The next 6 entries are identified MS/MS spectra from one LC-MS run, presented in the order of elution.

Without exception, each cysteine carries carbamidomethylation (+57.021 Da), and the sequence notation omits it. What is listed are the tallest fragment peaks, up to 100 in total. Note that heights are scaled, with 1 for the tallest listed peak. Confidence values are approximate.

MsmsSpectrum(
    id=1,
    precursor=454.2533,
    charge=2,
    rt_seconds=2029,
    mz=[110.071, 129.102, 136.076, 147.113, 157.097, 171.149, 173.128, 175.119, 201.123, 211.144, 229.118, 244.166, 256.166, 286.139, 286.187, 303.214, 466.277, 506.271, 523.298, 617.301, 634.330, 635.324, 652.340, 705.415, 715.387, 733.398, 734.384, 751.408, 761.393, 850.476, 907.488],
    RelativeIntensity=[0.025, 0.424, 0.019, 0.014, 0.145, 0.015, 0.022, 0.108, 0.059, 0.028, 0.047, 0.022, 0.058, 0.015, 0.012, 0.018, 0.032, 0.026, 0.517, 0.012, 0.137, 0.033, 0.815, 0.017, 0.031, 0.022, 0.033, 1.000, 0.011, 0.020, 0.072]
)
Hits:
#1 GVVEGYKR (confidence 99%)
Share of listed intensity explained: 92%
Annotation: a2 = 129.102 | immonium Y = 136.076 | b2 = 157.097 | y1 = 175.119 | internal-VE-28 = 201.123 | internal-VE = 229.118 | b3 = 256.166 | internal-VEG = 286.139 | y2-17 = 286.187 | y2 = 303.214 | y3 = 466.277 | y4-17 = 506.271 | y4 = 523.298 | y5-18 = 634.330 | y5 = 652.340 | y6-17 = 734.384 | y6 = 751.408 | y7 = 850.476

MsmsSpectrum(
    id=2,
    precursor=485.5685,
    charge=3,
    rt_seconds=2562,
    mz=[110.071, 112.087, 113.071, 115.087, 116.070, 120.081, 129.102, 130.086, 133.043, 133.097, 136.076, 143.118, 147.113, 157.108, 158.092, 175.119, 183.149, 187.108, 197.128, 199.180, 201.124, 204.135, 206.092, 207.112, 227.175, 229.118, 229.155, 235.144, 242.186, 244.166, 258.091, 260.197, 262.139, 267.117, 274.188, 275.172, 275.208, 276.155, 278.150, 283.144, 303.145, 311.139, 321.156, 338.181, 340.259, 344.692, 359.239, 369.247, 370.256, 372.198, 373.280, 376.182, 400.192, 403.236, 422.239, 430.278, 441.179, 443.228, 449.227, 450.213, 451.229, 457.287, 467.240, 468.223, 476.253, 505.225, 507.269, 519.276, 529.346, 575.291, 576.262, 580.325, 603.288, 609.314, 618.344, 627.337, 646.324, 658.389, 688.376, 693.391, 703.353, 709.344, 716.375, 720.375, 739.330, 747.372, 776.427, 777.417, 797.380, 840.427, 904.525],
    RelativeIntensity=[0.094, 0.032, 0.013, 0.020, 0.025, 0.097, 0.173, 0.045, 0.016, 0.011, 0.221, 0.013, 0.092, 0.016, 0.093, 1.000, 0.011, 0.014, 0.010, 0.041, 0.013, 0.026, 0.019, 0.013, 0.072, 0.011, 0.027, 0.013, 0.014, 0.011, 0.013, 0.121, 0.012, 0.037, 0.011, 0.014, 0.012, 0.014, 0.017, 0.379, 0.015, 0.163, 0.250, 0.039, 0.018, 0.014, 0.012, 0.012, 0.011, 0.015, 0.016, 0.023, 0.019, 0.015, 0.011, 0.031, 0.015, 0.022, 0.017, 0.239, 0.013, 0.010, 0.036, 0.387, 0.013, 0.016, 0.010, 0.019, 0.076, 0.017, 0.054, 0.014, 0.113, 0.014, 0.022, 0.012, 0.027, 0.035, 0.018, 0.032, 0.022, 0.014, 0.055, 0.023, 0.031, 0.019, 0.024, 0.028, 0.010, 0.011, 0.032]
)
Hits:
#1 YGRPEIYAENDK (confidence 90%)
Share of listed intensity explained: 18%
Annotation: immonium R-17 = 112.087 | y1-18 = 129.102 | y1-17 = 130.086 | immonium Y = 136.076 | y1 = 147.113 | y2 = 262.139 | y3 = 376.182 | y4 = 505.225 | a5 = 575.291 | y5 = 576.262 | b5 = 603.288 | a6 = 688.376 | b6 = 716.375 | y6 = 739.330
Apparently also in the isolation window: QLHGAVNLVEDKK (3+), giving y2 = 275.208 | b5 = 507.269 | y4 = 519.276 | y5 = 618.344 | b7 = 720.375

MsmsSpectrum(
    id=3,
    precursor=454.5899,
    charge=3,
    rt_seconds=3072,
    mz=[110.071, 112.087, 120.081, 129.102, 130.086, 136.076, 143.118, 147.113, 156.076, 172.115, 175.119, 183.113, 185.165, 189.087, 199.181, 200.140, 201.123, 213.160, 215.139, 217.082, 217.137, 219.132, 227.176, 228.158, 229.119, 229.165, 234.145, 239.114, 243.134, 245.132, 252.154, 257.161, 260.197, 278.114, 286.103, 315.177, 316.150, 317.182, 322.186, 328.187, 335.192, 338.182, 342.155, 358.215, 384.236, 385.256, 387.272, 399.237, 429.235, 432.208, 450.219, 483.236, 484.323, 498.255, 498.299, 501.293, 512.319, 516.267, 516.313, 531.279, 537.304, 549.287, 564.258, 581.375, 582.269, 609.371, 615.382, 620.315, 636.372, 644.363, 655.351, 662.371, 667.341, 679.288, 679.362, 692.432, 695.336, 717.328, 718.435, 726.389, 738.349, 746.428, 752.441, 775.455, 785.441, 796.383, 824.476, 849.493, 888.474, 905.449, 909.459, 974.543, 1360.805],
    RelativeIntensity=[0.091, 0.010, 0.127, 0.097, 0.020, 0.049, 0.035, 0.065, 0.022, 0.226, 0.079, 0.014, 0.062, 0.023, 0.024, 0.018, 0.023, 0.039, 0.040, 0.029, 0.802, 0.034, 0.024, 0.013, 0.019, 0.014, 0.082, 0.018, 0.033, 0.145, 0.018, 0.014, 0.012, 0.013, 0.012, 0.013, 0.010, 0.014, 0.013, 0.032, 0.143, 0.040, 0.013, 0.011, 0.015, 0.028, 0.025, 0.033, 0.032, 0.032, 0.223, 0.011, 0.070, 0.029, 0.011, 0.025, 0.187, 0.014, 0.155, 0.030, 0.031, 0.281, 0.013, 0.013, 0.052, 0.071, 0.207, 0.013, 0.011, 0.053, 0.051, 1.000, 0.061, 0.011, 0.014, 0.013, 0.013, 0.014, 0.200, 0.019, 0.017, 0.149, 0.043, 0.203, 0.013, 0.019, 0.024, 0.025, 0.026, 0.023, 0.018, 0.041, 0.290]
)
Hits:
#1 IRNVGDAVNYIK (confidence 90%)
Share of listed intensity explained: 6%
Annotation: immonium R-17 = 112.087 | y1-18 = 129.102 | y1-17 = 130.086 | immonium Y = 136.076 | y1 = 147.113 | y2 = 260.197 | b3 = 384.236 | y4 = 537.304 | y5 = 636.372 | b6 = 655.351 | b7 = 726.389
Apparently also in the isolation window: LREIPHVEIVR (3+), giving y1 = 175.119 | y3 = 387.272 | b3 = 399.237 | b4 = 512.319 | y4 = 516.313 | b5 = 609.371 | y5 = 615.382 | b6 = 746.428 | y6 = 752.441 | y7 = 849.493 | b8 = 974.543

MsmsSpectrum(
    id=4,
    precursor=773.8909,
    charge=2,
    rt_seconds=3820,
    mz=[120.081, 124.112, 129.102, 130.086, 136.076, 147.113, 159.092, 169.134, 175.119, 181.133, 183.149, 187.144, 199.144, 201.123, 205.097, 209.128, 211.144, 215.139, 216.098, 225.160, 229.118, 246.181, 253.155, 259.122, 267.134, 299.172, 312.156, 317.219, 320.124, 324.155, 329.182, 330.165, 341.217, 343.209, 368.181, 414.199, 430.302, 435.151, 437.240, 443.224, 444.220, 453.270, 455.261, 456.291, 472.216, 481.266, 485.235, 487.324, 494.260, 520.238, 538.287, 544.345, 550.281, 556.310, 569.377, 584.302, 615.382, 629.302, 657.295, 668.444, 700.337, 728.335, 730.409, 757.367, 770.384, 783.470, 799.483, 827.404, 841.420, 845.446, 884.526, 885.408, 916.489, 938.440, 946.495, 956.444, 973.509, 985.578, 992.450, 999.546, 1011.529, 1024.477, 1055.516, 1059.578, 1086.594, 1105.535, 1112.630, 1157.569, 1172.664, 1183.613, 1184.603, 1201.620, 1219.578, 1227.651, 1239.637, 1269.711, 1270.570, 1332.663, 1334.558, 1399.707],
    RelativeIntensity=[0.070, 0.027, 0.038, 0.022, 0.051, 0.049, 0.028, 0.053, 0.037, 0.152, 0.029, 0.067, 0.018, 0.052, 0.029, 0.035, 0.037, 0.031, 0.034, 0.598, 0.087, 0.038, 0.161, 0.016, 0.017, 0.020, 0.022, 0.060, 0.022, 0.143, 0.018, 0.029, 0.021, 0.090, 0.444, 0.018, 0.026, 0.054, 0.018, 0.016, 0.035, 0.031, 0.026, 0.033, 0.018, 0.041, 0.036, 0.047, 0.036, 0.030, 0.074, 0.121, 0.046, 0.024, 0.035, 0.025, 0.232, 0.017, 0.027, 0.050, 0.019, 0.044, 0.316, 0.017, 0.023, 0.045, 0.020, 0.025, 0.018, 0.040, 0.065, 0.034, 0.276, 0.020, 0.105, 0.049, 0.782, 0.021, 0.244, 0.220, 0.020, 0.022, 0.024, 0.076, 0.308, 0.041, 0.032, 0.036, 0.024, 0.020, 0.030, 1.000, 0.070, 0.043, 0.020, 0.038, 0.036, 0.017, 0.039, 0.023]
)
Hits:
#1 FGDDIDTDVIIPAR (confidence 90%)
Share of listed intensity explained: 11%
Annotation: immonium F = 120.081 | y1 = 175.119 | b2 = 205.097 | b3 = 320.124 | y3 = 343.209 | b4 = 435.151 | y4 = 456.291 | y5 = 569.377 | y6 = 668.444 | y7 = 783.470 | y8 = 884.526 | y9 = 999.546 | y10 = 1112.630 | y11 = 1227.651 | y13 = 1399.707
Apparently also in the isolation window: NTLNLPETDFPMR (2+), giving b2 = 216.098 | b3 = 329.182 | b4 = 443.224 | y4 = 550.281 | b5 = 556.310 | y8 = 992.450 | y9 = 1105.535 | y10 = 1219.578 | y11 = 1332.663

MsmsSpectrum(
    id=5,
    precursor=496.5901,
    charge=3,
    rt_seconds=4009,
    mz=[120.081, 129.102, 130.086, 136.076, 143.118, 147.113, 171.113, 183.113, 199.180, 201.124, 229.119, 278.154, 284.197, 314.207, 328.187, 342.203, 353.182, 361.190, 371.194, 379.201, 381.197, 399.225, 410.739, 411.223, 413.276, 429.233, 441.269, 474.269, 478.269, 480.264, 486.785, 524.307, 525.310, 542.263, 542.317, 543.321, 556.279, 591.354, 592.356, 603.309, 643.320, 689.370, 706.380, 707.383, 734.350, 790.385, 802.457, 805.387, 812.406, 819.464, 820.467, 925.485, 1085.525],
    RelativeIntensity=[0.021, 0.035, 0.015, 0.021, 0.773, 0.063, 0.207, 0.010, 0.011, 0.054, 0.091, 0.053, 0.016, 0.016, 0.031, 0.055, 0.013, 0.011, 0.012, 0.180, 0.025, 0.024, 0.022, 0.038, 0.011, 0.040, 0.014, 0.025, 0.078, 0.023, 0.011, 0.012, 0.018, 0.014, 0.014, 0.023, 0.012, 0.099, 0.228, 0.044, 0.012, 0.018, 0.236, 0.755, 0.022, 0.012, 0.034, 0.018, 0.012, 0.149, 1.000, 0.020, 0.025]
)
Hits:
#1 QELLAQAMEAVER (confidence 90%)
Share of listed intensity explained: 3%
Annotation: b3-18 = 353.182 | b3 = 371.194 | y4 = 474.269 | y5 = 603.309 | y6 = 734.350 | y7 = 805.387 | b10 = 1085.525

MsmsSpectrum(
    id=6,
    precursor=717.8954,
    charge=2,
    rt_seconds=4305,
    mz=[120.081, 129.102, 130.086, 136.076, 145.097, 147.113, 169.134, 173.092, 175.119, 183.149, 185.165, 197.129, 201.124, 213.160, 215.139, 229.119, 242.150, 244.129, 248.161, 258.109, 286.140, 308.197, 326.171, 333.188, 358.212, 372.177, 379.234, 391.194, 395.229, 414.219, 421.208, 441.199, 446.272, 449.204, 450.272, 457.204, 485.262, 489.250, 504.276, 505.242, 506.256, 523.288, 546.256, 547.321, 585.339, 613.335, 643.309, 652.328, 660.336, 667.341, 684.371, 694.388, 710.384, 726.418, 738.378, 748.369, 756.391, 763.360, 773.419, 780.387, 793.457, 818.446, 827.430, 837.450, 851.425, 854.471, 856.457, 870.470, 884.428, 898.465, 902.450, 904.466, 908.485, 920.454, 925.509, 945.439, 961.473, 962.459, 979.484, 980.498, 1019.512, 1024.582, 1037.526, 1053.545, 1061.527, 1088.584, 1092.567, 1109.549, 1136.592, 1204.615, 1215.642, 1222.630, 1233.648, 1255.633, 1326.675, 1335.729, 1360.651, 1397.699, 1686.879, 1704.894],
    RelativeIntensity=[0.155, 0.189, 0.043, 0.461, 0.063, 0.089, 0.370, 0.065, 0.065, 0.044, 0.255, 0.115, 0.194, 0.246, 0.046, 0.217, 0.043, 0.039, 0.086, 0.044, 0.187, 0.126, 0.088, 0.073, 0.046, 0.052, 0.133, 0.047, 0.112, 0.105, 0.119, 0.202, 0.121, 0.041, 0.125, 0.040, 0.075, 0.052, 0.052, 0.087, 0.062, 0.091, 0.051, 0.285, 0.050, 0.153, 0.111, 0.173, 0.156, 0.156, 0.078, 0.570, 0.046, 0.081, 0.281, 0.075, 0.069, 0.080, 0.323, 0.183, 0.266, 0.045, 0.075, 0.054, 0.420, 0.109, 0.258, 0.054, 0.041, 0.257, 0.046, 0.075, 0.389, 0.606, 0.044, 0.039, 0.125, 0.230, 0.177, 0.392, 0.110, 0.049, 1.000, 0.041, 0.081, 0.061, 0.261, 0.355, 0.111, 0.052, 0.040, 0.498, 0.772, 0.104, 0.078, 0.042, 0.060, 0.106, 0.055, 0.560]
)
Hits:
#1 VLLEELAYLSER (confidence 99%)
Share of listed intensity explained: 18%
Annotation: immonium Y = 136.076 | y1 = 175.119 | a2 = 185.165 | b2 = 213.160 | y3 = 391.194 | y4 = 504.276 | y5 = 667.341 | y6 = 738.378 | y8 = 980.498 | y9 = 1109.549 | y10-18 = 1204.615 | y10 = 1222.630 | y11 = 1335.729
Apparently also in the isolation window: VEGYPPIAAYLQAQEQFTK (3+), giving y1 = 147.113 | b2 = 229.119 | y2 = 248.161 | b3 = 286.140 | y3 = 395.229 | b4 = 449.204 | y4 = 523.288 | b5 = 546.256 | b6 = 643.309 | y5 = 652.328 | b7 = 756.391 | y6 = 780.387 | b8 = 827.430 | y7 = 851.425 | b9 = 898.465 | y8 = 979.484 | b10 = 1061.527 | y9 = 1092.567 | y10 = 1255.633 | y11 = 1326.675 | y12 = 1397.699 | y15 = 1704.894

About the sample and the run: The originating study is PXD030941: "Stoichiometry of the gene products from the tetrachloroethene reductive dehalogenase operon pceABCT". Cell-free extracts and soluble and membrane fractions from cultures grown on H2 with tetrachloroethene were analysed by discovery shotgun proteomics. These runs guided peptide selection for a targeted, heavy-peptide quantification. Sonication lysis, ultracentrifugation into soluble and membrane fractions, RapiGest, reduction/alkylation, Trypsin/LysC digestion, C18 stage tip; nanoLC C18 150 min gradient on Orbitrap Exploris 480, DDA top10 HCD. The protease here was trypsin. Spectra from Orbitrap Exploris 480.